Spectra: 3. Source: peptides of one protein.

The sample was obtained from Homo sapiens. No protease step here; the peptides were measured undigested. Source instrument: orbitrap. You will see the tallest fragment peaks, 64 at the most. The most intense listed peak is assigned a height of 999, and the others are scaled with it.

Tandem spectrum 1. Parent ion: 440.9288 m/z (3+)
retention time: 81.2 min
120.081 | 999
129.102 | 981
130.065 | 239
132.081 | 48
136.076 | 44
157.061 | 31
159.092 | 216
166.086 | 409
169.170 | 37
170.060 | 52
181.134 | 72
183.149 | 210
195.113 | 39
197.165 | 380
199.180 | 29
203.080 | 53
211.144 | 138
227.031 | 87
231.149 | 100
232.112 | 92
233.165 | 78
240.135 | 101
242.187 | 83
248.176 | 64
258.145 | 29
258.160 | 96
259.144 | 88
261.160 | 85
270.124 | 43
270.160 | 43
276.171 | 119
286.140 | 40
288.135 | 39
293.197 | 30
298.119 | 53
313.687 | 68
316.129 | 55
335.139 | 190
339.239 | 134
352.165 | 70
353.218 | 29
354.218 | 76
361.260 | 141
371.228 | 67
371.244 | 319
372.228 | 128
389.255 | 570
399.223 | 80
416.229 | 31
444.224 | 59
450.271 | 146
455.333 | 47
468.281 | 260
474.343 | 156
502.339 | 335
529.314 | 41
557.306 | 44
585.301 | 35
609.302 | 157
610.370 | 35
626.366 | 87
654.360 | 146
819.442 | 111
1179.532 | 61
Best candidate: KFIIPLKEWF
Confidence: 0.99
Annotated peaks:
120.081: immonium F
159.092: immonium W
166.086: y1
183.149: internal IP-CO
211.144: internal IP
233.165: internal FI-CO
240.135: internal KE-H2O
242.187: internal LK
248.176: a2
258.145: internal KE
258.160: b2-H2O
259.144: b2-NH3
261.160: internal FI
276.171: b2
288.135: internal EW-CO
298.119: internal EW-H2O
316.129: internal EW
339.239: internal PLK
352.165: y2
353.218: internal LKE-H2O
361.260: a3
371.228: internal LKE
371.244: b3-H2O
372.228: b3-NH3
389.255: b3
444.224: internal KEW
468.281: internal PLKE
474.343: a4
502.339: b4
557.306: internal LKEW
609.302: y4
654.360: internal PLKEW
819.442: y6

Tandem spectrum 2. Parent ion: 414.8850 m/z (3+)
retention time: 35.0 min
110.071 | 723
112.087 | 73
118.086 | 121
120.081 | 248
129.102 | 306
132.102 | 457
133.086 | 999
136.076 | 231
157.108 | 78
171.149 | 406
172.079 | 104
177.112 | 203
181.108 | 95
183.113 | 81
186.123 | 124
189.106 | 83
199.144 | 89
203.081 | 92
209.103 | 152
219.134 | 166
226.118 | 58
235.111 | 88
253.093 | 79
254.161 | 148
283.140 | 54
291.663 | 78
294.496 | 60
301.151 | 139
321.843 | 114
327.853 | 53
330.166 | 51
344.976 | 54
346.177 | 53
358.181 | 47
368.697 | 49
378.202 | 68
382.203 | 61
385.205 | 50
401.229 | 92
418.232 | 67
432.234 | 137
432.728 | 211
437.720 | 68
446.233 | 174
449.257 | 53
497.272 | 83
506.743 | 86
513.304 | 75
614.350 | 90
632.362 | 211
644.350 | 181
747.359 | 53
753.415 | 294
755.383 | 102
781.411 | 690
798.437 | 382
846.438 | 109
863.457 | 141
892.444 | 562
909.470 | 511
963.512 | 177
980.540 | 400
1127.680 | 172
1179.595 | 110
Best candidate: RPFKDHQVCL
Confidence: 0.99
Annotated peaks:
110.071: immonium H
112.087: immonium R-NH3
120.081: immonium F
132.102: y1
235.111: y2
254.161: b2
382.203: b6-H2O²⁺
401.229: b3
446.233: b7-H2O²⁺
644.350: b5
753.415: a6
781.411: b6
892.444: b7-NH3
909.470: b7

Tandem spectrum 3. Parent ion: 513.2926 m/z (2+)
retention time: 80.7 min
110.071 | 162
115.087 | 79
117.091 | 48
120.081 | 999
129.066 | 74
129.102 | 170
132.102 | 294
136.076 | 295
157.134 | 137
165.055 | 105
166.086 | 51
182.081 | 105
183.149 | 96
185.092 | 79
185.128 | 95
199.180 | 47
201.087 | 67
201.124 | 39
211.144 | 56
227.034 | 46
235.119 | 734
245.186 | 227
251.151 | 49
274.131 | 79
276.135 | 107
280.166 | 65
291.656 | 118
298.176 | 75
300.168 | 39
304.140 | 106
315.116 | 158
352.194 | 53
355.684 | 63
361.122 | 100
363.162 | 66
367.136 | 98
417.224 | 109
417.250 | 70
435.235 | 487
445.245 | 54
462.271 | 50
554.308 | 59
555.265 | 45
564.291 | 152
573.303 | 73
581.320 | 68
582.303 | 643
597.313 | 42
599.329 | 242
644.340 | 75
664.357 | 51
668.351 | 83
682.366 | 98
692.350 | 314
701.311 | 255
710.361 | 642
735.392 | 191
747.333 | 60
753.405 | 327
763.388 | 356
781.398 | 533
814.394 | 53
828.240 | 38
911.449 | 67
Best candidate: HPSLFQALL
Confidence: 0.99
Annotated peaks:
110.071: immonium H
120.081: immonium F
132.102: y1
157.134: internal AL-CO
185.092: internal PS
185.128: internal AL
201.124: internal SL
235.119: b2
245.186: y2
276.135: internal FQ
280.166: internal PSL-H2O
291.656: b5²⁺
298.176: internal PSL
304.140: b3-H2O
355.684: b6²⁺
417.224: b4-H2O
435.235: b4
445.245: internal PSLF
554.308: a5
564.291: b5-H2O
573.303: internal PSLFQ
582.303: b5
644.340: internal PSLFQA
682.366: a6
692.350: b6-H2O
710.361: b6
753.405: a7
763.388: b7-H2O
781.398: b7

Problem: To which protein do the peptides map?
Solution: Protein sel-1 homolog 3 (SEL1L3, Q68CR1).

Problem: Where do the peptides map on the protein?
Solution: RPFKDHQVCL (213-222), KFIIPLKEWF (347-356), HPSLFQALL (507-515).

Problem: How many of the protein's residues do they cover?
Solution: The covered part amounts to 29 of 1132 residues (3%).